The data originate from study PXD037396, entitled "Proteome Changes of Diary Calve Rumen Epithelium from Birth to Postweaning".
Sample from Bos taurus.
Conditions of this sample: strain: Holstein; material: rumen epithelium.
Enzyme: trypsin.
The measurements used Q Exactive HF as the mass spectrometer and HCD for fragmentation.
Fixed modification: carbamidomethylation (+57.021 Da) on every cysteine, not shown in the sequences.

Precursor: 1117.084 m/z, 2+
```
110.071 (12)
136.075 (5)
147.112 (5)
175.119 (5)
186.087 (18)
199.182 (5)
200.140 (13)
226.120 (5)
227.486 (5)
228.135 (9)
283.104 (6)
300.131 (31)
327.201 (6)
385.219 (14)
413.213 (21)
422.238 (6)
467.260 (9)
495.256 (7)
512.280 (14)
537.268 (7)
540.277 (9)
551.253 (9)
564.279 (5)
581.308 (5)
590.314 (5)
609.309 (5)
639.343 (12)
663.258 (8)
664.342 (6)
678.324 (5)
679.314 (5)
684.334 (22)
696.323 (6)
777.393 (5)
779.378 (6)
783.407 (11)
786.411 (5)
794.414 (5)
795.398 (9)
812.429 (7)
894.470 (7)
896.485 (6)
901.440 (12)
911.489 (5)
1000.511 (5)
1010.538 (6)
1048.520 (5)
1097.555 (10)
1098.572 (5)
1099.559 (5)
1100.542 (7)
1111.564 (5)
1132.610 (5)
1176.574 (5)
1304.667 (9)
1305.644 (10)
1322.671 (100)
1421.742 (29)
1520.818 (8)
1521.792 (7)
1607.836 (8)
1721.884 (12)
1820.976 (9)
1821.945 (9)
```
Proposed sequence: GQNIVNSVVPQSNLVFDFQK
Estimated probability: 0.99
Molecular formula: C100H157N27O31; Explained intensity: 73%; Bond coverage: 16 of 19; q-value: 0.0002; Taxon: Bos taurus; Precursor neutral mass: 2232.153 Da; Order not fixed by the main ion series: G1-Q2, P10-Q11, F18-Q19
Interpreted peaks: 147.112 y1, 422.238 y3, 537.268 y4, 684.334 y5, 783.407 y6, 896.485 y7, 1010.538 y8, 1097.555 y9, 1322.671 y11, 1421.742 y12, 1520.818 y13, 1607.836 y14, 1721.884 y15, 1820.976 y16, 186.087 b2, 300.131 b3, 413.213 b4, 512.280 b5, 812.429 b8, 911.489 b9, 1304.667 y11-H2O, 1305.644 y11-NH3, 283.104 b3-NH3, 495.256 b5-NH3, 609.309 b6-NH3, 696.323 b7-NH3, 794.414 b8-H2O, 795.398 b8-NH3, 894.470 b9-NH3, 385.219 a4, 200.140 internal NI-CO, 226.120 internal PQ, 228.135 internal NI, 327.201 internal NIV, 540.277 internal PQSNL, 639.343 internal PQSNLV